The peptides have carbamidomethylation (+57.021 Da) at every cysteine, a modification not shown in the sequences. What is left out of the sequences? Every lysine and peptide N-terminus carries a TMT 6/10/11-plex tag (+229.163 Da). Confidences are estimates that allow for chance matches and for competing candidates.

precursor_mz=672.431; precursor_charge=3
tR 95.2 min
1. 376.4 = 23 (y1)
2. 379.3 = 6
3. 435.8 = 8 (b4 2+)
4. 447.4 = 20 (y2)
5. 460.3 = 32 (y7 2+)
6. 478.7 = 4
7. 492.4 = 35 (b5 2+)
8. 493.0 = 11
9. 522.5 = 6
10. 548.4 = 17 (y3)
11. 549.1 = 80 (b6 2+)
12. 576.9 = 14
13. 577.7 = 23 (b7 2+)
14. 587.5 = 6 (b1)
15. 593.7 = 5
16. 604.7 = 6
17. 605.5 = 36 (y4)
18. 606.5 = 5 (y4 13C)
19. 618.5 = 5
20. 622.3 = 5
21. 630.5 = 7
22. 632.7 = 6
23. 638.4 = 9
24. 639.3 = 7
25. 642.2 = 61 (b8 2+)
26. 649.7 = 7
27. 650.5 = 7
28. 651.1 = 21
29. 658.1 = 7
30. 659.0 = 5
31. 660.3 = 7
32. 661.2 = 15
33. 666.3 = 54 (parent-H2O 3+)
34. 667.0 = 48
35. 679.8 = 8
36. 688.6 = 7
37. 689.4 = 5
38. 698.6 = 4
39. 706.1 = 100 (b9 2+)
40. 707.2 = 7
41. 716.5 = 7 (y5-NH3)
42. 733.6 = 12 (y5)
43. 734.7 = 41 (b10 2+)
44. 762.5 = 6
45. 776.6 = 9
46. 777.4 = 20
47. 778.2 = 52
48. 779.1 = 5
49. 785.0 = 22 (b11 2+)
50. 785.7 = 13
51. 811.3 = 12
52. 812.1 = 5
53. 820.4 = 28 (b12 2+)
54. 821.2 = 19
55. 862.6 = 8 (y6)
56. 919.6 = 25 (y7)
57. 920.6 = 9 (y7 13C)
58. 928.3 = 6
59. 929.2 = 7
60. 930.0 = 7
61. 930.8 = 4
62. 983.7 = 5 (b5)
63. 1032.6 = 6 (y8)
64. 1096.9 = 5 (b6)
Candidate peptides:
#1 KAVLLIGEQGTAK [0.99]
Formula: C83[13C]12H166N19[15N]3O24
Calculated monoisotopic mass: 2014.2759 Da
Intensity explained: 62%
Cleavages seen: 10 of 12
Observed mass: 2014.271 Da

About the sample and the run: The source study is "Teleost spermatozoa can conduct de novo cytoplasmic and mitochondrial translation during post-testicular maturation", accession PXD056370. Source species: Sparus aurata. Proteins were cut into peptides with trypsin. Fragmented using CID. MS2 resolution: low (0.5 m/z tolerance).